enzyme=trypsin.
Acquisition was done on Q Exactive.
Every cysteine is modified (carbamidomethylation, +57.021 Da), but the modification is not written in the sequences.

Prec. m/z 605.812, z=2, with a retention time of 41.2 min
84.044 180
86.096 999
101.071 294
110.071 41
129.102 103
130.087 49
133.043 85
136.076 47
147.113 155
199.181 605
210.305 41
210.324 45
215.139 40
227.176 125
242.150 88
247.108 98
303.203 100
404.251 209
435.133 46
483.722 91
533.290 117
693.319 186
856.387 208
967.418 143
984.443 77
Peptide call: LLQYCETGVK (confidence 0.99)
Chemical formula: C53H87N13O17S
Share of listed intensity explained: 93%
Cleavages seen: 7 of 9
Measured neutral mass: 1209.609 Da
Residues whose order the peaks leave open: G8-V9
Identified fragments: Imm-L/I 86.096, a2 199.181, Imm-Q 101.071, y4 404.251, y7 856.387, y6 693.319, Imm-E-H2O 84.044, y1 147.113, y8-NH3 967.418, b2 227.176, y5 533.290, y1-H2O 129.102, y3 303.203, y8-H2O^2 483.722, LQ internal 242.150, Imm-C(cam) 133.043, y8 984.443, y1-NH3 130.087, Imm-Y 136.076